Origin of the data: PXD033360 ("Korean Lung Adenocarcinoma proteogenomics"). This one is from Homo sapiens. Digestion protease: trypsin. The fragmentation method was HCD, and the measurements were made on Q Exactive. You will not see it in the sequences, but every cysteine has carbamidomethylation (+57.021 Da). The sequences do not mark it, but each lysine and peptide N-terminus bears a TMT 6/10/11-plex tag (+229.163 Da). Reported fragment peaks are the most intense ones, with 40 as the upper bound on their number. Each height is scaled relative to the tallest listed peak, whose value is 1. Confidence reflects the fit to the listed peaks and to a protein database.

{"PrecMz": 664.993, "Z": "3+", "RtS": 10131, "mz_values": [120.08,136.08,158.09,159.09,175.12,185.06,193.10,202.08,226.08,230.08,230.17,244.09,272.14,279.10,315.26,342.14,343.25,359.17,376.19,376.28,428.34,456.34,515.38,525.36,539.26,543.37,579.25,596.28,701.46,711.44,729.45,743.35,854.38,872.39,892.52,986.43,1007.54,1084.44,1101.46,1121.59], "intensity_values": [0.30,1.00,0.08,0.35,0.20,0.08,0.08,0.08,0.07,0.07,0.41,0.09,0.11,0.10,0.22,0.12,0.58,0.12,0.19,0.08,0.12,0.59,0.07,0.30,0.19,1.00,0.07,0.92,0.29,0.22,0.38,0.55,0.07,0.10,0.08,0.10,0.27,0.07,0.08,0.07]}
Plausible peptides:
1) LISWYDNEFGYSNR (confidence 99%)
PTMs: only the fixed ones
Explained intensity: 96%
Bond coverage: 12 of 13
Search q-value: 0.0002
Protein match: Glyceraldehyde-3-phosphate dehydrogenase (GAPDH, P04406)
Position in protein: 310-323
Observed mass: 1991.957 Da
Fragment ions:
| m/z | ion |
|---|---|
| 543.37 | b3 |
| 136.08 | Imm-Y |
| 596.28 | y5 |
| 456.34 | b2 |
| 343.25 | b1 |
| 743.35 | y6 |
| 230.17 | intact tag |
| 729.45 | b4 |
| 159.09 | Imm-W |
| 525.36 | b3-H2O |
| 120.08 | Imm-F |
| 701.46 | a4 |
| 1007.54 | b6 |
| 711.44 | b4-H2O |
| 315.26 | a1 |
| 175.12 | y1 |
| 376.19 | y3 |
| 539.26 | y4 |
| 359.17 | y3-NH3 |
| 428.34 | a2 |
| 272.14 | y2-NH3 |
| 872.39 | y7 |
| 279.10 | YD internal |
| 986.43 | y8 |
| 244.09 | NE internal |
| 892.52 | b5 |
| 1101.46 | y9 |
| 158.09 | y1-NH3 |
| 202.08 | SN internal |
| 226.08 | NE-H2O internal |
| 515.38 | a3 |
| 1121.59 | b7 |
| 1084.44 | y9-NH3 |
| 854.38 | y7-H2O |
| 230.08 | DN internal |
| 579.25 | y5-NH3 |